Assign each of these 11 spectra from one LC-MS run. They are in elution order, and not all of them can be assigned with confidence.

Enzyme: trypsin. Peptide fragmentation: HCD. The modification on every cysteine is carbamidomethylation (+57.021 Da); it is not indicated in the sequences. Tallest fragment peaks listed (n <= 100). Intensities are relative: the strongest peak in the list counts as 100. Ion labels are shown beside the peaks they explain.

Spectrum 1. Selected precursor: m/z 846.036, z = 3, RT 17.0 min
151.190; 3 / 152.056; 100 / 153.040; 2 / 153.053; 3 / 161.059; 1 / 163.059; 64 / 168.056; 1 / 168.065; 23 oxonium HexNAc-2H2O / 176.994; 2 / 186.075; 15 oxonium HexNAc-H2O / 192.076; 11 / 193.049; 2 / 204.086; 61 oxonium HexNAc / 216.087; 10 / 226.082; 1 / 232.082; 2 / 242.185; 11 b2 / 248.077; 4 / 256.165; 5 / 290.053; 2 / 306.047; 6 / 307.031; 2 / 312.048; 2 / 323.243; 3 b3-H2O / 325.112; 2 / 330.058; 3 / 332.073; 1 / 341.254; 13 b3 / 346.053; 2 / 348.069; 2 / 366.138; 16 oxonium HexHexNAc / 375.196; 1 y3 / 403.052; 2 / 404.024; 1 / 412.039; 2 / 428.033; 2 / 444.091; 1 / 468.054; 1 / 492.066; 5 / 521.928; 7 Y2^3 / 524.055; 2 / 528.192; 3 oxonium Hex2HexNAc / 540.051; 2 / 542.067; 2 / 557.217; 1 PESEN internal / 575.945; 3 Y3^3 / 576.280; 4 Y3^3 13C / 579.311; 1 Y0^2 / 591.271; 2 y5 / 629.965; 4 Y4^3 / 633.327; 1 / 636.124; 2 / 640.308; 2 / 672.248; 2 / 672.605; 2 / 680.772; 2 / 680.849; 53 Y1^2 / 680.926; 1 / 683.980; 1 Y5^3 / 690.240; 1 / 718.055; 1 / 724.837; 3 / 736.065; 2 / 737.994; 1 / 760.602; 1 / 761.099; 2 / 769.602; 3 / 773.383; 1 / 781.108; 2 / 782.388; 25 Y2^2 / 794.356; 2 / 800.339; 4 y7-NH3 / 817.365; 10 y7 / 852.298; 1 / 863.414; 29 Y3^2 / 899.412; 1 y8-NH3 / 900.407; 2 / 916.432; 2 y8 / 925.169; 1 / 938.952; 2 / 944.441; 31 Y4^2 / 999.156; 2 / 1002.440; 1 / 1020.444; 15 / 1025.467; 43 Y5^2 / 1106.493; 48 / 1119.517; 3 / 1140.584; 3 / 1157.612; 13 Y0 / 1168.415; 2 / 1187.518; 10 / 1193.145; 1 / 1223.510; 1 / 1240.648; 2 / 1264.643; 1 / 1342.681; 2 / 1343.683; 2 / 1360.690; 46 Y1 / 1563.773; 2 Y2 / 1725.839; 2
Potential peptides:
  LKVPESENN[+1378.4757]K, 0.90
Backbone bonds with an ion: 4 of 9
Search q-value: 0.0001
Observed mass: 2535.086 Da

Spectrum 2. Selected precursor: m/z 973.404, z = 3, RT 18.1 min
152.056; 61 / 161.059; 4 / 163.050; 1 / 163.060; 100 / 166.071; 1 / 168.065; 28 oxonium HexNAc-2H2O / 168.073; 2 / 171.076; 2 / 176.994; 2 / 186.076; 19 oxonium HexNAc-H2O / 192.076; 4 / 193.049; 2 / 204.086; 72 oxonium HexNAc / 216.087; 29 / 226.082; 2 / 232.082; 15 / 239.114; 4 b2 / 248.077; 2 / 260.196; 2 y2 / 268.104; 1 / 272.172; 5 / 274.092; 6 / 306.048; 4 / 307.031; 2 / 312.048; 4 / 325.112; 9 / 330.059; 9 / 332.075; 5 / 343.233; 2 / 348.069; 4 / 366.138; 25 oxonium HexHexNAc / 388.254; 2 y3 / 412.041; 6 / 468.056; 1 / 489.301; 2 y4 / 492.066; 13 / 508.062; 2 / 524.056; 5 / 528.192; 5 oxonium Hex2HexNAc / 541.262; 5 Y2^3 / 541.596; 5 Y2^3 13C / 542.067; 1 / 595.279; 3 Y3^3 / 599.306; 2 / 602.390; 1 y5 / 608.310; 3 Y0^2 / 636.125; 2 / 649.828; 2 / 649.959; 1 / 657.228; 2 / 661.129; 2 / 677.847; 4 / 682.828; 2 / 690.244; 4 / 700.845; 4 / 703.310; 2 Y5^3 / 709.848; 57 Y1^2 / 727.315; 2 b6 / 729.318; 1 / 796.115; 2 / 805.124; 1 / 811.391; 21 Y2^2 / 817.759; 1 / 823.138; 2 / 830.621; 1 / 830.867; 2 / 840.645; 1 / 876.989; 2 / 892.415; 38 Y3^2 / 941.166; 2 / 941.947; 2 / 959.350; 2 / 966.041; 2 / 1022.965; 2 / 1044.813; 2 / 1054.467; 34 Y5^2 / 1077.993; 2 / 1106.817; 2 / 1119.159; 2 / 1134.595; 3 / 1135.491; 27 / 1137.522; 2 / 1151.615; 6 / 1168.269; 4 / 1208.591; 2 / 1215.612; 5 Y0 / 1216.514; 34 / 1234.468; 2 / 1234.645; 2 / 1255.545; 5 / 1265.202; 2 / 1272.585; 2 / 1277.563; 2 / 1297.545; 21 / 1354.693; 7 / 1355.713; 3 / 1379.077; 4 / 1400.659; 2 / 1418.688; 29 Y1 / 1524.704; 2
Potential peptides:
  HTNM[+15.9949]NLTQLK carrying about 1703 Da of N-glycan of unsettled composition, 0.90
Observed mass: 2917.190 Da

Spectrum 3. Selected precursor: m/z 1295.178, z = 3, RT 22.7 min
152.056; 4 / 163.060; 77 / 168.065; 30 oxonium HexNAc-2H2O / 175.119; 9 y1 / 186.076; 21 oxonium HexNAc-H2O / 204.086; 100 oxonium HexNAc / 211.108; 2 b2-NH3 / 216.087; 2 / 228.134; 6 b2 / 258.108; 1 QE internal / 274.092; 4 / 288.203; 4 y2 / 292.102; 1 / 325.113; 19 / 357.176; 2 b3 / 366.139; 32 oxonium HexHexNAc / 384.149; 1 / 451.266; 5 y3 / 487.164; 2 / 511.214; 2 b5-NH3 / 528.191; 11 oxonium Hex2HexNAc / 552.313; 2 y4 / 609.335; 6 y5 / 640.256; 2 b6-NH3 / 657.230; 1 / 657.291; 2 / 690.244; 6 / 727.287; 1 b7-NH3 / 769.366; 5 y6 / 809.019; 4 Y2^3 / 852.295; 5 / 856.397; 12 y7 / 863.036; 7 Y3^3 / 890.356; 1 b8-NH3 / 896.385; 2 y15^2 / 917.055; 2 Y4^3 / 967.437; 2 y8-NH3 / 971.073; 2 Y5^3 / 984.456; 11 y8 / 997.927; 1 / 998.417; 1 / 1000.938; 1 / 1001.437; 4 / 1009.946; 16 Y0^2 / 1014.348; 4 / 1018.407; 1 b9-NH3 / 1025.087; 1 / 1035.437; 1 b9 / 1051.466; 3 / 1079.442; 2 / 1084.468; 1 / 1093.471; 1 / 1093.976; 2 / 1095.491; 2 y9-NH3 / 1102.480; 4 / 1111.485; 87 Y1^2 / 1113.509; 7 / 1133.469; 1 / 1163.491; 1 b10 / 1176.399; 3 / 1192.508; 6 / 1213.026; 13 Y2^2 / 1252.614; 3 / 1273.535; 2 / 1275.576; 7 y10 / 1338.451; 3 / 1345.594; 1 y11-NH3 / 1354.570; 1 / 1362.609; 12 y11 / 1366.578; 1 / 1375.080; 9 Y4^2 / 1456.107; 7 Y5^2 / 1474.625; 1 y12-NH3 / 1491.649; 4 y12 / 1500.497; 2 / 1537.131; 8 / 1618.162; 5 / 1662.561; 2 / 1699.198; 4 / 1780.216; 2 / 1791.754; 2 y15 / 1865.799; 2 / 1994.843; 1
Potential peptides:
  VQEGNESYQQSCGTYLR plus an N-glycan near 1865 Da; its composition is open, 0.90
Observed mass: 3882.512 Da

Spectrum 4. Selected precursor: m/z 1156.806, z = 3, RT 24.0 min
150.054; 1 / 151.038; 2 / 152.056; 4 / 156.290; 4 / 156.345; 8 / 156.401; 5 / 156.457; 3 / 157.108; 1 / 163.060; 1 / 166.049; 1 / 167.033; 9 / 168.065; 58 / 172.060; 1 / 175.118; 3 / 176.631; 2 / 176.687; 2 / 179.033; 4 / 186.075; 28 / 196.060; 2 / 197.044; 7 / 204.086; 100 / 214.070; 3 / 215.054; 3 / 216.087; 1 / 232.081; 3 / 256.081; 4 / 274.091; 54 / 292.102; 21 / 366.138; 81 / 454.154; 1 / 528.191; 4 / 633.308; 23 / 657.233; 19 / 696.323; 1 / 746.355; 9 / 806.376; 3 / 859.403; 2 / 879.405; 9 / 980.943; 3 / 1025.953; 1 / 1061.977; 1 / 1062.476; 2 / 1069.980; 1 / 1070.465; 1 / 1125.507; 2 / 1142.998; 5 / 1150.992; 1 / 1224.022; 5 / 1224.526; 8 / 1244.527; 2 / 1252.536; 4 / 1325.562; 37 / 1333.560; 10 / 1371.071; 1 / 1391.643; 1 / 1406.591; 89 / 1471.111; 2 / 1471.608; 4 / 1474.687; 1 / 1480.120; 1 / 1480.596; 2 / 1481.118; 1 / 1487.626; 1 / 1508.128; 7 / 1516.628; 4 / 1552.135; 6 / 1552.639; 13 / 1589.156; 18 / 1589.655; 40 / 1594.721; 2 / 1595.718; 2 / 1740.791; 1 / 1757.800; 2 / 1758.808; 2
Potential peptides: unknown
Observed mass: 3467.396 Da

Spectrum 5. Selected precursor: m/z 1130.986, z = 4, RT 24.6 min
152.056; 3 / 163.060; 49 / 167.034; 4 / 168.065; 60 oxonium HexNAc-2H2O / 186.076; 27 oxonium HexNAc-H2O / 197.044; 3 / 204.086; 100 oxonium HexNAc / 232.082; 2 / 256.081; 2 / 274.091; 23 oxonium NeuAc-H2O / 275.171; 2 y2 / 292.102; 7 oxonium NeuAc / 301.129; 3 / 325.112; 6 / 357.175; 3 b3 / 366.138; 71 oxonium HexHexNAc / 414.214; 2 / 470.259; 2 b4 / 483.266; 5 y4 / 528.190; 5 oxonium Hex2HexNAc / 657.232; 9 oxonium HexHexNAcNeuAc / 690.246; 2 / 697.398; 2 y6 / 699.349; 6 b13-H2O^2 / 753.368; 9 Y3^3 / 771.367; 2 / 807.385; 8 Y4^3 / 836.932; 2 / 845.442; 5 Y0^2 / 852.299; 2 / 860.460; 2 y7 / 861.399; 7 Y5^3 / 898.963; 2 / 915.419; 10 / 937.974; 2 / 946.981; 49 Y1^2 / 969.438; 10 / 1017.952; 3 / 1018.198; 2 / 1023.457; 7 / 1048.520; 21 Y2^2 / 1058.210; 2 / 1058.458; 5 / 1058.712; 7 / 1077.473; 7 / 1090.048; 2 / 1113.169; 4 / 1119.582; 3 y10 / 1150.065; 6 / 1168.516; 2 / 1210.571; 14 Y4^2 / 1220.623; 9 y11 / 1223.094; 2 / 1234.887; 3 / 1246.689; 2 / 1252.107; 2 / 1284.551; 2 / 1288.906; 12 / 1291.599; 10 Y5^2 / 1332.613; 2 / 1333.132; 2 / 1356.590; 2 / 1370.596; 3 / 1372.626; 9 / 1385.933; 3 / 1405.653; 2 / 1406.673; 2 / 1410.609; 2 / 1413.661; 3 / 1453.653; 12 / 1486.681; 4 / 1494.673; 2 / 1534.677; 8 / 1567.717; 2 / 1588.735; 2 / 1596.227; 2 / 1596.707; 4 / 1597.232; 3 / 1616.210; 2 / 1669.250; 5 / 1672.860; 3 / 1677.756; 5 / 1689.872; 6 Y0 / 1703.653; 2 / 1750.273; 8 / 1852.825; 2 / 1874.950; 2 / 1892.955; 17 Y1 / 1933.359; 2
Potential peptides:
  LENITTGTYTIHAQK carrying about 2831 Da of N-glycan of unsettled composition, 0.90
Observed mass: 4519.915 Da

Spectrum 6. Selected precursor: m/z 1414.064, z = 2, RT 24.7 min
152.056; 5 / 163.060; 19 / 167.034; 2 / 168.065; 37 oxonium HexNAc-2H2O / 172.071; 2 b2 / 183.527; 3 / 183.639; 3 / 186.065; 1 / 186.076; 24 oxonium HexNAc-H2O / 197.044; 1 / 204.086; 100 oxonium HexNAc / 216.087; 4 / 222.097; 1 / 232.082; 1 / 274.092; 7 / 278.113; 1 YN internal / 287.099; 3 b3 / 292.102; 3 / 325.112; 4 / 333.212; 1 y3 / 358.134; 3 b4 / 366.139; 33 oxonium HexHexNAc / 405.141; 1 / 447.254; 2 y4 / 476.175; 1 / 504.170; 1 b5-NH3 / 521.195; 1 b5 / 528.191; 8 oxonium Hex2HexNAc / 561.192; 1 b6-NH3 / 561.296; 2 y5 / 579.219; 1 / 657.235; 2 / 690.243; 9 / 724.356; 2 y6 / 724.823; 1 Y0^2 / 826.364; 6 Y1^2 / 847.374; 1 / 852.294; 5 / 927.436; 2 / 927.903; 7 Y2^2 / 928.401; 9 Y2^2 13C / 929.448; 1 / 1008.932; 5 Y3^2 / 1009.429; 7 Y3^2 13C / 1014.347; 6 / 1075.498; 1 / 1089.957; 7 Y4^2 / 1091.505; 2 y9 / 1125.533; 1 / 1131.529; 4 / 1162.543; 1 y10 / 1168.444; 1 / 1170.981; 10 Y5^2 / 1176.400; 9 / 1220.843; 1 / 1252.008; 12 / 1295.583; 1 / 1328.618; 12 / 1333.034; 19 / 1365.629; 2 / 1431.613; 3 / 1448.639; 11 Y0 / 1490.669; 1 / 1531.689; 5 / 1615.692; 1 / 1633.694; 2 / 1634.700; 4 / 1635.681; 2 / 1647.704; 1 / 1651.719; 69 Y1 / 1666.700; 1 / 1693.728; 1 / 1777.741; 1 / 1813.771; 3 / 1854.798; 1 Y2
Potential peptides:
  NGDAYGFYNNSVK carrying about 1378 Da of N-glycan of unsettled composition, 0.90
Observed mass: 2826.113 Da

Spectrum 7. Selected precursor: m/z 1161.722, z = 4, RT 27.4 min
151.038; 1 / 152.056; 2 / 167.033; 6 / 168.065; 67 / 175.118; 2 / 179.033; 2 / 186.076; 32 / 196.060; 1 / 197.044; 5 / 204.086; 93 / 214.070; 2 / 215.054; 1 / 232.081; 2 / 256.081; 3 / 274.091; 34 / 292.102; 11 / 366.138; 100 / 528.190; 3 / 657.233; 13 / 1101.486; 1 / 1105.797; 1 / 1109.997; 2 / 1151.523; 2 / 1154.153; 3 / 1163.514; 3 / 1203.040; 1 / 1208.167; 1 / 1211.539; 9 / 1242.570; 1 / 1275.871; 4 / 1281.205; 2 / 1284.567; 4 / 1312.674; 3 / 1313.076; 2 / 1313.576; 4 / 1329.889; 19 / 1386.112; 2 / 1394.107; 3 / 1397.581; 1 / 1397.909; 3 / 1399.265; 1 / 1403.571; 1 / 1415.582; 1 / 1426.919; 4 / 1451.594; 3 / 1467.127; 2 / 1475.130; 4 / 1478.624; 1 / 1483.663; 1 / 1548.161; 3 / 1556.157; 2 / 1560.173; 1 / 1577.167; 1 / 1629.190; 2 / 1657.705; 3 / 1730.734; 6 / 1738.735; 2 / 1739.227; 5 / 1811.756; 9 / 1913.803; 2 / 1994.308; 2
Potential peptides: none found
Observed mass: 4642.859 Da

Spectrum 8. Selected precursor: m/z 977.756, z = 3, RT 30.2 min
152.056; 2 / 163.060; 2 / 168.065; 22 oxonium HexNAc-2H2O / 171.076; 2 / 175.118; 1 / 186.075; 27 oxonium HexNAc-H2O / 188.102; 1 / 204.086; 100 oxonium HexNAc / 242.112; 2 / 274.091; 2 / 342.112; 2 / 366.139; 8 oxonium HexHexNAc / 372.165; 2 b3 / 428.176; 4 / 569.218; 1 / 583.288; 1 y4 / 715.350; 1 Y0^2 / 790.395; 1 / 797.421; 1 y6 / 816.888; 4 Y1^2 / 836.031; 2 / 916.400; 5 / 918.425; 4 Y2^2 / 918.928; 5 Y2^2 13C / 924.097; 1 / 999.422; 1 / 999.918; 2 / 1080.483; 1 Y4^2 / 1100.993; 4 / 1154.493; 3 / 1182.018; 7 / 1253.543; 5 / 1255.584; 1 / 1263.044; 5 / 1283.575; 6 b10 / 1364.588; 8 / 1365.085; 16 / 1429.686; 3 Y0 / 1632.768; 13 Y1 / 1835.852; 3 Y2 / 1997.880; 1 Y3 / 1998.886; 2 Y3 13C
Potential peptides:
  SFHN[+1501.5553]FTLCYIK, 0.90
Backbone bonds with an ion: 4 of 10
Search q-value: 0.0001
Observed mass: 2930.246 Da

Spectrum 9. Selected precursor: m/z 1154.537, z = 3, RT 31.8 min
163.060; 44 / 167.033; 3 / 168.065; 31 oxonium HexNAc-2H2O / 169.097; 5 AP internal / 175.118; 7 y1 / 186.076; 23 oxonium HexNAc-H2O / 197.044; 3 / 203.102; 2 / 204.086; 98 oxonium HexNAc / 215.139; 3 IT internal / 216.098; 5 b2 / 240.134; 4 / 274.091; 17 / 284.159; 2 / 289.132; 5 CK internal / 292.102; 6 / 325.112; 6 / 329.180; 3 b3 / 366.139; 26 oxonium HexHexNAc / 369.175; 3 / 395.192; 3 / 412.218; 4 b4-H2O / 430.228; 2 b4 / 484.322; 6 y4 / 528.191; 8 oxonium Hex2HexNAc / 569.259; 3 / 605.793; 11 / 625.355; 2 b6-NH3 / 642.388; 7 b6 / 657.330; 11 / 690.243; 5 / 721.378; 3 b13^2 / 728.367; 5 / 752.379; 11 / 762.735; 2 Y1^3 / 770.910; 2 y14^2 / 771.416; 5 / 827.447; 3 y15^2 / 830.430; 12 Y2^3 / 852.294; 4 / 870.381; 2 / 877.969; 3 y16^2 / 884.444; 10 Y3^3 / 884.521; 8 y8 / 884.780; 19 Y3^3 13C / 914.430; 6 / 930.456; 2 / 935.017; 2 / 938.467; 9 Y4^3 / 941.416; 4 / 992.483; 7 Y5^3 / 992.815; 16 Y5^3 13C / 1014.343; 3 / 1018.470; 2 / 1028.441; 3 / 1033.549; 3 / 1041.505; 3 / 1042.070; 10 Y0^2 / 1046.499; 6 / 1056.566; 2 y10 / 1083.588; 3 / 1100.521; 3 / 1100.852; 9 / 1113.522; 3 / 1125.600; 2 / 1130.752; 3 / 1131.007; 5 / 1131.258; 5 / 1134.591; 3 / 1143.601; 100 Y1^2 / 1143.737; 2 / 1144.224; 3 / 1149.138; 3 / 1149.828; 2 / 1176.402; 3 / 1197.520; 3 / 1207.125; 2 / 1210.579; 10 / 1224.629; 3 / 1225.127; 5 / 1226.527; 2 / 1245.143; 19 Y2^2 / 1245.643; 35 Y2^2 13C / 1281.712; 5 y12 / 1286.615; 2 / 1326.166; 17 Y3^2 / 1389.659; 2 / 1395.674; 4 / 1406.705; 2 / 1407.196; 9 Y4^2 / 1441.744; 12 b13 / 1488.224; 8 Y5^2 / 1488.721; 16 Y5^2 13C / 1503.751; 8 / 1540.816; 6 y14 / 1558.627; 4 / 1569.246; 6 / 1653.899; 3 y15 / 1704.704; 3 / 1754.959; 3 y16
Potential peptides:
  TNITLVCKPGDLESAPVLR carrying about 1378 Da of N-glycan of unsettled composition, 0.90
Observed mass: 3460.589 Da

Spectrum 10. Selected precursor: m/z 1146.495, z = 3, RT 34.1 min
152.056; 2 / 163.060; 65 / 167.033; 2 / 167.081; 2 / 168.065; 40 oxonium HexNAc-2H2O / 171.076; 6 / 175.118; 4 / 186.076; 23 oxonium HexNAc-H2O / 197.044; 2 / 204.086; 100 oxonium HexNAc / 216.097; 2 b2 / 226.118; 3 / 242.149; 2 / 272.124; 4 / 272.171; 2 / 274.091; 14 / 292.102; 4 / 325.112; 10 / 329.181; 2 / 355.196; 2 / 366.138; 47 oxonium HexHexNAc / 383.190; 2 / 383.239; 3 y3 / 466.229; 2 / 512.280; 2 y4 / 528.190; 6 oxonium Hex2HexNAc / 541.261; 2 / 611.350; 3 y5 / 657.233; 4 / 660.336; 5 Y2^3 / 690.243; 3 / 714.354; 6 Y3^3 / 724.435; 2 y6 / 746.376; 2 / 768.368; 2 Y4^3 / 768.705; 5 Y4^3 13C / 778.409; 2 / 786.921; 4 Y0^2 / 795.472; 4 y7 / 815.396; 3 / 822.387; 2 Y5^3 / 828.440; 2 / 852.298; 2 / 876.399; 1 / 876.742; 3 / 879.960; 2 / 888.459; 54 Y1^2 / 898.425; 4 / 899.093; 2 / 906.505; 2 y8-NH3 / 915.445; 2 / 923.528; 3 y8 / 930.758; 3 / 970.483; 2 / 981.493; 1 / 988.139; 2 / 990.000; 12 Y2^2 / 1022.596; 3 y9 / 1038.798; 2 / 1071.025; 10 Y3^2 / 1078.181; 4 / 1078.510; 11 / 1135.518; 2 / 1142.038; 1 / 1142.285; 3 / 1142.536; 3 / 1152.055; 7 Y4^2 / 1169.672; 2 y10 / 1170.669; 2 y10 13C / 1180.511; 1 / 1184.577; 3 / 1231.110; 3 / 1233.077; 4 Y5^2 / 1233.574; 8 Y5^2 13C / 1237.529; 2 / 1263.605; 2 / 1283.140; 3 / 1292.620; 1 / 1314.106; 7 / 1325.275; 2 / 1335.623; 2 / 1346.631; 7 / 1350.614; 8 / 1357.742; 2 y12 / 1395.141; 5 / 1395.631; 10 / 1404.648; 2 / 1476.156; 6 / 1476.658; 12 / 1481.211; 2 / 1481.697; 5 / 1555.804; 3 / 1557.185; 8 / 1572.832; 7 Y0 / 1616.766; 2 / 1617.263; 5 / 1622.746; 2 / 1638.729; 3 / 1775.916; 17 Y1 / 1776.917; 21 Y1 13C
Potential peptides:
  TNSTFVQALVEHVK, glycosylated (about 1865 Da of glycan, composition uncertain), 0.90
Observed mass: 3436.463 Da

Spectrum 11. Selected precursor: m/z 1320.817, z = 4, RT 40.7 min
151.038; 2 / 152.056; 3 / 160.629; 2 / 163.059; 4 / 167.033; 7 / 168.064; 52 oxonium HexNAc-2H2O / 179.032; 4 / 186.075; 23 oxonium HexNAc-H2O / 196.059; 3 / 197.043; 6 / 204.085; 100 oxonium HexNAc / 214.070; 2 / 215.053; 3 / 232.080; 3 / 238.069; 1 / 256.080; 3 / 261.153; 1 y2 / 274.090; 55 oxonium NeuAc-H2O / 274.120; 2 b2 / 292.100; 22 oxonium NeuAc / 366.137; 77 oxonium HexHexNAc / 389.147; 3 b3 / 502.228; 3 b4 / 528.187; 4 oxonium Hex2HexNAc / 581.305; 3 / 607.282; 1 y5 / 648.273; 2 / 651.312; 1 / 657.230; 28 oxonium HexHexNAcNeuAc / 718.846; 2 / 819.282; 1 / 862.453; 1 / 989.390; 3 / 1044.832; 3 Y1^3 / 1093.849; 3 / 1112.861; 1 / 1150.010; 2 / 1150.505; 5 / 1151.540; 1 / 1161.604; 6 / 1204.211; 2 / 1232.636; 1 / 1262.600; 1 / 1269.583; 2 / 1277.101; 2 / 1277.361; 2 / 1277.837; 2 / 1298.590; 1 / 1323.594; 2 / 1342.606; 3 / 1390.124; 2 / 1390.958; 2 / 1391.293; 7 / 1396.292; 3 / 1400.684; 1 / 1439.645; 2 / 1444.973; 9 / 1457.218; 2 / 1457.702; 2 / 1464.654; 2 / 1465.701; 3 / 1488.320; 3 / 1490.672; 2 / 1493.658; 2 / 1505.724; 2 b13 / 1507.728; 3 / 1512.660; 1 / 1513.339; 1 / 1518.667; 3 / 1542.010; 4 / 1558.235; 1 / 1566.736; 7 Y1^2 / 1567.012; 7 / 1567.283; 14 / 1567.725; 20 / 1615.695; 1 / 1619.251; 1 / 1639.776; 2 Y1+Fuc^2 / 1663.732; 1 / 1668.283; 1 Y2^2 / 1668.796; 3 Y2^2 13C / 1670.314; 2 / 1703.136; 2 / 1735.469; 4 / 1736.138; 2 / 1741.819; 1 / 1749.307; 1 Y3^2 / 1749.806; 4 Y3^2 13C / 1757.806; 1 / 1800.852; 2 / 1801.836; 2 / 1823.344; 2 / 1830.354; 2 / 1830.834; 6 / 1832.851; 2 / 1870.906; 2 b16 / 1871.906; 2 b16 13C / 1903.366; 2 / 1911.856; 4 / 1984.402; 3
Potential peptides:
  ICDLLVANNHFAHFFAPQN[+2350.8304]LTNMNK, 0.90
Backbone bonds with an ion: 7 of 24
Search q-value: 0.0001
Observed mass: 5279.239 Da